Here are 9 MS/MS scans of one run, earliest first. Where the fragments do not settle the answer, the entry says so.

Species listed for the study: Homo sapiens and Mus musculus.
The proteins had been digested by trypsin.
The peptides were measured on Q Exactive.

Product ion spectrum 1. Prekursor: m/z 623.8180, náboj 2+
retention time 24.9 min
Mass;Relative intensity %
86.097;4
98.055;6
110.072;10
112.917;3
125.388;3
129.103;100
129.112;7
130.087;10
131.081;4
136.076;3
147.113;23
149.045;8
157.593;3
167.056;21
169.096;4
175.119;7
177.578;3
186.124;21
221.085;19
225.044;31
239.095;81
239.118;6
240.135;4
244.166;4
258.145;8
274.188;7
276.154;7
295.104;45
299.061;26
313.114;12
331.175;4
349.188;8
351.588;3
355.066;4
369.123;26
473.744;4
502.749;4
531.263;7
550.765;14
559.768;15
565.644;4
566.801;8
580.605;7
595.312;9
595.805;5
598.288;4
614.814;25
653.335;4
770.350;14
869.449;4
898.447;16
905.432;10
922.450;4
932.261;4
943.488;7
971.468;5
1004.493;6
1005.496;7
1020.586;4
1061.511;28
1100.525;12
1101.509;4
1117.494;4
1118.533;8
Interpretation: GKYKEETIEK with a sodium ion in place of a proton (+21.982 Da); the site is not settled
Confidence: 0.90
Could also be: -
Matched peaks: y1-H2O+ (129.103), y8+ (1061.511), precursor-H2O++ (614.814), y1+ (147.113), b2+ (186.124), y7+ (898.447), y6+ (770.350), b9++ (550.765), b9+ (1100.525), y1-NH3+ (130.087), y9++ (595.312), b3+ (349.188), y2-H2O+ (258.145), y8++ (531.263), y2+ (276.154), a8+ (943.488), b8+ (971.468), b3-H2O+ (331.175), immonium L/I (86.097), b2-NH3+ (169.096), immonium Y (136.076)

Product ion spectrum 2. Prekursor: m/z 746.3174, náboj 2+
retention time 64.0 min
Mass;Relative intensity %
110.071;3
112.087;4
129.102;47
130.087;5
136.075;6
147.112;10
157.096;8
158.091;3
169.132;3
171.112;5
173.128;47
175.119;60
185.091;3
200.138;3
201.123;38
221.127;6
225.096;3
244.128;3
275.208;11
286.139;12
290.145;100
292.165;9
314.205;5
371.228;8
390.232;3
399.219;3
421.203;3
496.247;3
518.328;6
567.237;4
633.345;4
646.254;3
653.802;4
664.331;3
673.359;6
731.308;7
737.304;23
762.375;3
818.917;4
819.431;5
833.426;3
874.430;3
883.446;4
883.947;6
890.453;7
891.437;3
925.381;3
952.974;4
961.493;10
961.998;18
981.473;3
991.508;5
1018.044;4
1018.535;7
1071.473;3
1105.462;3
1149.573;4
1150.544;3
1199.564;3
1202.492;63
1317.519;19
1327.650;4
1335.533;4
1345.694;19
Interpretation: unidentified

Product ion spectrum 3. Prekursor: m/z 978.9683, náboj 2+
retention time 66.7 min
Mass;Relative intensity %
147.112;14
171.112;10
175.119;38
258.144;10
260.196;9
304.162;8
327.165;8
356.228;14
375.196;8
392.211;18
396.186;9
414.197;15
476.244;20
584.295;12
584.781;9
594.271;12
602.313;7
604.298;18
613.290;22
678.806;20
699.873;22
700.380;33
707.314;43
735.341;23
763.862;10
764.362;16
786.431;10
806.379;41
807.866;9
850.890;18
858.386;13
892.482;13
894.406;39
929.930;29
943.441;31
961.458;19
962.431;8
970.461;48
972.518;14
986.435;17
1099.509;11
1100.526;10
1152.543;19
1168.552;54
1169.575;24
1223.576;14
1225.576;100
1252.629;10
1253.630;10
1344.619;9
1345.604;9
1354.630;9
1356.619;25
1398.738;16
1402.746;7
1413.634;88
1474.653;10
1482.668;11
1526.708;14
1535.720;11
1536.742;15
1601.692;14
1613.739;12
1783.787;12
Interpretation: VKQGAENMIQTYSN[Deamidated]GSTK
Confidence: 0.80
Could also be: -
Matched peaks: precursor-NH3++ (970.461), y4+ (392.211), y9+ (986.435), b3+ (356.228), y15+ (1601.692), y14-H2O+ (1526.708), y1+ (147.112), y8+ (858.386), y6+ (594.271), y10+ (1099.509), y12+ (1344.619)

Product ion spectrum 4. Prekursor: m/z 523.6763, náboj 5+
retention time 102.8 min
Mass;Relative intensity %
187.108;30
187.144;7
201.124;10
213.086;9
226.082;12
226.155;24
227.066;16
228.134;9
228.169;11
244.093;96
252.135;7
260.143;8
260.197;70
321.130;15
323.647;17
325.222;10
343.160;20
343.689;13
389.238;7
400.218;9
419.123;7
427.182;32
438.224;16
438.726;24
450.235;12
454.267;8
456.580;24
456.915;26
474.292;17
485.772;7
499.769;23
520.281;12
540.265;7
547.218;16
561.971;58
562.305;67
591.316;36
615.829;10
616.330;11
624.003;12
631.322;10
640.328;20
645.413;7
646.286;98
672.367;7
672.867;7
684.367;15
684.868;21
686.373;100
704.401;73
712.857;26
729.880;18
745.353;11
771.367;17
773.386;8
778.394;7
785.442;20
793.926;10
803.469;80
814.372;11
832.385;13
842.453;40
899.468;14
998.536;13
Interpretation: LKGDVDVSLPEVEGEMKVPDVDIK selected as M+3
Confidence: 0.85
Could also be: -
Matched intensity: 19% | Bonds covered: 7 of 23
Matched peaks: y6+ (686.373), y2+ (260.197), y7+ (785.442), y13++ (729.880), y4+ (474.292), y16++ (899.468), y6++ (343.689), y11++ 13C (616.330), y11++ (615.829)

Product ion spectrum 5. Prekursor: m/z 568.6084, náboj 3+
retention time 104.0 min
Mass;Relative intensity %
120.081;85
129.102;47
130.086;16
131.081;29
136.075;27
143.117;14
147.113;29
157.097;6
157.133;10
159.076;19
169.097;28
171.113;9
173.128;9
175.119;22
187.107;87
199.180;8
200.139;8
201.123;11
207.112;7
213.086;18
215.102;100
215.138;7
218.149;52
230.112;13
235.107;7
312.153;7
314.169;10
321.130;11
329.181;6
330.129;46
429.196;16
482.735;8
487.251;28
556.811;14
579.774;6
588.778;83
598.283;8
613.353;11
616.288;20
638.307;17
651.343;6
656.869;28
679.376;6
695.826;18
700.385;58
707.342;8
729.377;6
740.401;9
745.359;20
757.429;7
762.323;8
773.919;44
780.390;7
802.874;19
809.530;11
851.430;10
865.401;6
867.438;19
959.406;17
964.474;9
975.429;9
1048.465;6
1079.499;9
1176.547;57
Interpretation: unassigned

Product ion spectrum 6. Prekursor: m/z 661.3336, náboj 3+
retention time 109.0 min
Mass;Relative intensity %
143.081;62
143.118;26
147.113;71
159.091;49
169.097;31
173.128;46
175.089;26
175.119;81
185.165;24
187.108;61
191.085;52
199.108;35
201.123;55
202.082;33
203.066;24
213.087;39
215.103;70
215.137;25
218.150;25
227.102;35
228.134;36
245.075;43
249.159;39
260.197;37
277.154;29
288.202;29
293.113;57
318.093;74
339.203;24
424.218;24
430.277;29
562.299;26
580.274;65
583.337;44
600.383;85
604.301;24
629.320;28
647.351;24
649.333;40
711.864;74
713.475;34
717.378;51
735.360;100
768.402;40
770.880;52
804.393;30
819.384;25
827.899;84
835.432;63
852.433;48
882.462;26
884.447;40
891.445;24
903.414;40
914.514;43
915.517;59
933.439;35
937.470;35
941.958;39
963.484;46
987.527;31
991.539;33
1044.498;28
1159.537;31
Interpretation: VDINAPDVGVQGPDWHLK with a sodium ion in place of a proton (+21.982 Da); the site is not settled
Confidence: 0.90
Could also be: -
Matched peaks: y13++ (735.360), y15++ (827.899), y1+ (147.113), b2+ (215.103), a2+ (187.108), y14++ (770.880), immonium W (159.091), y7+ (852.433), y4+ (583.337), b9+ (903.414), y16++ (884.447), y17++ (941.958), y2+ (260.197), y17-NH3++ (933.439), y15-NH3++ (819.384), b4-H2O+ (424.218)

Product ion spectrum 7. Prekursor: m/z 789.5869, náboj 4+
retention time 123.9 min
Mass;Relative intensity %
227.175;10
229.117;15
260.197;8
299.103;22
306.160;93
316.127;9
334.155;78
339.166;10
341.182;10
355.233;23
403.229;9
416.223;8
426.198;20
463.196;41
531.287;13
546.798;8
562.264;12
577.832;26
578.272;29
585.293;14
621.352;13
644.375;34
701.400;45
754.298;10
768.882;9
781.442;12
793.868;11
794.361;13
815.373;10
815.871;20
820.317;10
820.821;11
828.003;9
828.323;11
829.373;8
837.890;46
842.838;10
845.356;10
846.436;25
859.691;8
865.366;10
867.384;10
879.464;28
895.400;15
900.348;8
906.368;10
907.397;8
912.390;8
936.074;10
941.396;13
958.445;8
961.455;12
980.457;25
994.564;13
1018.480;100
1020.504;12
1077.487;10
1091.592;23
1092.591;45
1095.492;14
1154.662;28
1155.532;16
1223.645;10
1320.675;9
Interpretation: FWEVISDEHGIDPTGTYHGDSDLQLDR + an iron(III) ion in place of three protons (+52.911 Da) (site open)
Confidence: 0.90
Could also be: -
Matched peaks: y9+ (1018.480), a2+ (306.160), b2+ (334.155), y15++ (837.890), b3+ (463.196), y5+ (644.375), y10++ (578.272), y7+ (846.436), y18++ (980.457), internal-LQL (355.233), y10+ (1155.532), internal-EV (229.117), y16++ (895.400), y4+ (531.287), y25+++ (941.396), y8+ (961.455), b4+ (562.264), y23+++ (865.366), internal-WE (316.127), y3+ (403.229), y15-NH3++ (829.373)

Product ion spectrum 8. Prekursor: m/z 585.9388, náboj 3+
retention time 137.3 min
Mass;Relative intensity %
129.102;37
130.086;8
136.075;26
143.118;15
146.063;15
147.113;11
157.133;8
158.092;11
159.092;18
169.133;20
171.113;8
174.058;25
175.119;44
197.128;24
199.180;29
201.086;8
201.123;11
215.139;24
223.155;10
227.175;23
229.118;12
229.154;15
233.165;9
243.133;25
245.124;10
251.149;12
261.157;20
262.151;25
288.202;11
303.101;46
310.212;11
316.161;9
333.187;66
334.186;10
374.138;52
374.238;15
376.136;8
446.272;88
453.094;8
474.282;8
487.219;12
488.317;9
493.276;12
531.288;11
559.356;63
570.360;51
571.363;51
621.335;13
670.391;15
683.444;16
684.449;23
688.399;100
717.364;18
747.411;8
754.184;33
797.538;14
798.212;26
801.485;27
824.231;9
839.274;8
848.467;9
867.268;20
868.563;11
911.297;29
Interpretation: GLGTDEDTLIEILASR with an iron(III) ion in place of three protons (+52.911 Da) (unlocalised)
Confidence: 0.90
Could also be: -
Matched peaks: y6+ (688.399), y4+ (446.272), y3+ (333.187), y5+ (559.356), y1+ (175.119), y7+ (801.485), y2+ (262.151), a2+ (143.118), y6-H2O+ (670.391), y11-H2O++ (621.335), y1-NH3+ (158.092), y2-NH3+ (245.124), y3-NH3+ (316.161), b8-H2O+ (824.231), b2+ (171.113)

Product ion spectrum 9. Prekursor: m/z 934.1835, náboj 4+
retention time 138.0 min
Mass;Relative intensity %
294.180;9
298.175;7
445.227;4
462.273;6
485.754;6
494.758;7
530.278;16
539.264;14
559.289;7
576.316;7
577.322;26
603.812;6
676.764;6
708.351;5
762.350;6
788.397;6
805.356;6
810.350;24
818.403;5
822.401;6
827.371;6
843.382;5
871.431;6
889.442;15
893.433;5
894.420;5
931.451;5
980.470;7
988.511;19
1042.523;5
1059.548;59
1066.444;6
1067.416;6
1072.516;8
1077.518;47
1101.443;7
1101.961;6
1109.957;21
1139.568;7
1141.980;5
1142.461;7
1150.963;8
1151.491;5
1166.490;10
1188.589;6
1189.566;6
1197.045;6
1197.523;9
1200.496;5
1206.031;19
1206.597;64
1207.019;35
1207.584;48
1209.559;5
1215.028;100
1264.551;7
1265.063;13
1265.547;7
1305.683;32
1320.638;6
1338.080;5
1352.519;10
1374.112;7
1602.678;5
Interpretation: KIGYNPDTVAFVPISGWNGDNMLEPSANMPWFK with a calcium ion in place of two protons (+37.947 Da); the site is not settled
Confidence: 0.90
Could also be: -
Matched peaks: y21++ (1215.028), b11+ (1206.597), b10+ (1059.548), y9+ (1077.518), b12+ (1305.683), y4+ (577.322), y19++ (1109.957), y21-H2O++ (1206.031), b9+ (988.511), b10++ (530.278), b8+ (889.442), y9++ (539.264), y22++ 13C (1265.063), y20++ (1166.490), y2+ (294.180), y19-NH3++ (1101.443), internal-PIS (298.175), b5+ (576.316), y22++ (1264.551), b5-NH3+ (559.289), b9++ (494.758), y8+ (980.470), y6+ (822.401), b11++ (603.812), y18++ (1066.444), b4+ (462.273), b9-H2O++ (485.754), b7+ (788.397), b11-H2O+ (1188.589), b8-H2O+ (871.431), y23++ (1338.080), y5+ (708.351), b10-NH3+ (1042.523), y7+ (893.433), b8++ (445.227)